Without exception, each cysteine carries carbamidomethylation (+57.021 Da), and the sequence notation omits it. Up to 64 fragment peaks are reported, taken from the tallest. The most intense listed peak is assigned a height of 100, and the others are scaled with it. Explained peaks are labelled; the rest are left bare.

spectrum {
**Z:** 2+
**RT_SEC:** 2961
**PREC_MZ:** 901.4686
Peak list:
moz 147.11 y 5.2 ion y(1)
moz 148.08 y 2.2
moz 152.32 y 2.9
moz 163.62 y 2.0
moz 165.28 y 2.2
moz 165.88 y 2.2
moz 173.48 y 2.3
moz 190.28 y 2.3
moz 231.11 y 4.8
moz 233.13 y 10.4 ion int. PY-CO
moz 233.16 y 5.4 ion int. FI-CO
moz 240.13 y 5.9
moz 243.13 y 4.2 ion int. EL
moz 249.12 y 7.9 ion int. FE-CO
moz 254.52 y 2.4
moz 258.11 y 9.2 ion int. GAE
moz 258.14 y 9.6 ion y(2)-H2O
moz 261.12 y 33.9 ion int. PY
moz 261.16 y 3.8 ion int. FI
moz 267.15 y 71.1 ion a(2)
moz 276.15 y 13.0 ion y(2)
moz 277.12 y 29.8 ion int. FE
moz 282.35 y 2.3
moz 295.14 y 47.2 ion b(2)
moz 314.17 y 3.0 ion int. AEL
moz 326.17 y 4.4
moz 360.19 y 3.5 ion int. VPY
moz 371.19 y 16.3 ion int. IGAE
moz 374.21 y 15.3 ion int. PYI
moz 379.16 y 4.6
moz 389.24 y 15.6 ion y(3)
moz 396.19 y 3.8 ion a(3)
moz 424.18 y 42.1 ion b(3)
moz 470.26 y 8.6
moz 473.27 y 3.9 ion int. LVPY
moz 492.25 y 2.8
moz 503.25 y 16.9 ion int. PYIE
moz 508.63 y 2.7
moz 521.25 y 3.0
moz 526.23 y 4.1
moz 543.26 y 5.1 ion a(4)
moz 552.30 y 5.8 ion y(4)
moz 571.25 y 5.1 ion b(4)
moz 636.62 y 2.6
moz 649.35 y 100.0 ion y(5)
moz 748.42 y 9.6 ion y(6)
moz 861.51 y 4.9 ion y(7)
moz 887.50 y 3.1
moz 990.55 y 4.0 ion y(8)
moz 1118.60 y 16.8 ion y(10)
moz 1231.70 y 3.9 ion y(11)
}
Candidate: FFEFIGAELVPYIEK
Confidence: secure, 99%
Runners-up: nothing close
Modifications: none | Elemental formula: C90H128N16O23 | Monoisotopic mass: 1800.9338 Da | Precursor error: -6.2 ppm | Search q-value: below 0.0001 | Protein: Esterase (Fjoh_0827, A5FLR2) | Position in protein: 119-133 | Neutral mass: 1800.923 Da | Order taken from the database: G6-A7

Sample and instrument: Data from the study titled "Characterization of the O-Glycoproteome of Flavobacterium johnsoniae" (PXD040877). Sample: Flavobacterium johnsoniae UW101. Recorded for this sample: strain: UW101; material: soluble fraction; extract: SDS-PAGE gel bands, trypsin digest. Protease for the digest: trypsin. Measured on Orbitrap Fusion Lumos.